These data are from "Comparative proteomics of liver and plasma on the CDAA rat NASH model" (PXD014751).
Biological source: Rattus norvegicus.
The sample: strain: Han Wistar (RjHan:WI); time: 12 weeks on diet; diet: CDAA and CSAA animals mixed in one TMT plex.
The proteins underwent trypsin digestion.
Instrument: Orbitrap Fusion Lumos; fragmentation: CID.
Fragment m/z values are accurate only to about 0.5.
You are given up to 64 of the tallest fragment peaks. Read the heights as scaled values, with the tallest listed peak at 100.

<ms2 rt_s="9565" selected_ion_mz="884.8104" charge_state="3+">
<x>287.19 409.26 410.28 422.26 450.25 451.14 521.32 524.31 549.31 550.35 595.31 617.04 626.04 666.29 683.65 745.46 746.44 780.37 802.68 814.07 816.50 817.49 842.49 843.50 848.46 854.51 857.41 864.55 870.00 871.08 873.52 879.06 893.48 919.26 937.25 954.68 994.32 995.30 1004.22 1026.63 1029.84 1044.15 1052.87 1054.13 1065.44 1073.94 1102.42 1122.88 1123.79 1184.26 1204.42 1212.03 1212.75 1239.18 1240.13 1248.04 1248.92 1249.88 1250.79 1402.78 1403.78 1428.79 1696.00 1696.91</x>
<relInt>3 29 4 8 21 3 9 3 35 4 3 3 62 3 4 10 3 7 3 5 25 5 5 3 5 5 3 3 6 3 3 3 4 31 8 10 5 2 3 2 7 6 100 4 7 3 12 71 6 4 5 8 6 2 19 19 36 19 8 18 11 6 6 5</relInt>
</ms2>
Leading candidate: [TMT6plex]-GYVPVAPIC[Carbamidomethyl]TDK[TMT6plex]INAADYAR
Match probability: 99%
Mods: a TMT 6/10/11-plex tag on the N-terminus, carbamidomethylation on C9 and a TMT 6/10/11-plex tag on K12 | Elemental formula: C113[13C]8H192N28[15N]2O34S | Precursor mass error: -2.0 ppm | Share of listed intensity explained: 74% | Bonds covered: 17 of 19 | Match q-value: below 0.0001 | Measured neutral mass: 2651.409 Da
Annotated peaks:
- 1052.87: y17^2
- 1122.88: b17^2
- 626.04: y9^2
- 549.31: b3
- 919.26: y14^2
- 409.26: y3
- 816.50: b6
- 450.25: b2
- 1240.13: b19^2
- 1402.78: b11
- 1102.42: y18^2
- 1403.78: b11 13C
- 745.46: b5
- 954.68: y15^2
- 521.32: a3
- 937.25: b13^2
- 422.26: a2
- 1029.84: b15^2
- 780.37: y7
- 817.49: b6 13C
- 994.32: b14^2
- 814.07: y12^2
- 1204.42: b18^2
- 410.28: y3 13C
- 550.35: b3 13C
- 893.48: y8
- 683.65: y10^2
- 746.44: b5 13C
- 666.29: y6
- 287.19: b1
- 524.31: y4
- 595.31: y5
- 451.14: b2 13C
- 1004.22: y16^2
- 1026.63: b8